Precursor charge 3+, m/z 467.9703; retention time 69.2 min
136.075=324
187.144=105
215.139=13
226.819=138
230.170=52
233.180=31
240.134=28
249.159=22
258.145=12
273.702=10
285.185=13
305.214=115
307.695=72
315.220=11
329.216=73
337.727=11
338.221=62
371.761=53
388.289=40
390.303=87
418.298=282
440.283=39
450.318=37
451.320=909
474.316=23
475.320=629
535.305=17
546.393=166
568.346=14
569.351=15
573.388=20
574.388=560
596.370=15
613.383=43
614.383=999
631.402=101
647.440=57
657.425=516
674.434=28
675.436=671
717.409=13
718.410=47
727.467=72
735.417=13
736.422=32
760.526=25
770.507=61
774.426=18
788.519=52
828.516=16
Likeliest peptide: [TMTpro]-IGVTIYK[TMTpro] - 0.99
Modified residues: a TMTpro tag on the N-terminus and a TMTpro tag on K7 | Calculated monoisotopic mass: 1400.8888 Da | Explained intensity: 86% | Bonds covered: 6 of 6 | Neutral mass: 1400.889 Da
Interpreted peaks:
immonium Y: 136.075
internal TI-CO: 187.144
internal TI: 215.139
internal GVT-H2O: 240.134
internal GVT: 258.145
intact tag: 305.214
y2^2: 307.695
a1: 390.303
b1: 418.298
y1: 451.320
b2: 475.320
a3: 546.393
b3: 574.388
y2-H2O: 596.370
y2: 614.383
a4: 647.440
b4-H2O: 657.425
b4: 675.436
y3: 727.467
a5: 760.526
b5-H2O: 770.507
b5: 788.519
y4: 828.516

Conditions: Digestion protease: trypsin. Acquired on Orbitrap Fusion Lumos.